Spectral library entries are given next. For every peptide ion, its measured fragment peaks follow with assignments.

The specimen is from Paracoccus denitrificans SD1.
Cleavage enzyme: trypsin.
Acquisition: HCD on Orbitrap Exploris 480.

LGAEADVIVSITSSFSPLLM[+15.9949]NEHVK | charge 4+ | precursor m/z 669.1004
189.087 5 int TS
201.087 5 int AE
201.123 15 int SI
207.113 8 int SF-CO
211.144 5 int PL
213.159 6 int VI
235.107 7 int SF
242.149 7 b3
258.108 22 int GAE
282.181 13
284.160 6 int SIT-H2O
286.140 6 int ADV
302.170 5 int SIT
304.131 14 int SSF-H2O
322.140 6 int SSF
329.144 8 int GAEA
359.029 6
361.027 5
371.192 8 b4
377.182 4
383.239 6 y3
409.170 6 int SSFS
440.211 5
444.168 6
469.252 5
500.262 4 y8²⁺
511.252 5
539.244 8 b6-H2O
540.257 5
543.243 15
548.795 51 y9²⁺
557.252 26 b6
560.312 17 y10-CH4SO²⁺
585.299 4
592.309 30 y10²⁺
611.301 8
626.328 6 y5
628.331 15 a7
638.307 13 b7-H2O
656.326 88 b7
665.848 4 y11²⁺
700.346 5 y12-H2O²⁺
709.360 21 y12²⁺
735.153 4
752.874 17 y13²⁺
769.406 46 b8
771.400 14 y14-CH4SO²⁺
773.370 24 y6
774.345 6
794.380 5
803.401 32 y14²⁺
868.478 7 b9
886.446 28 y7
903.455 18 y16²⁺
937.498 23 b10-H2O
950.474 8
1032.583 32 y9-CH4SO
1096.584 100 y9
1119.614 21 y10-CH4SO
1183.612 31 y10
1267.695 5
1330.662 7 y11
1331.705 5
1332.678 5
Match confidence: 0.99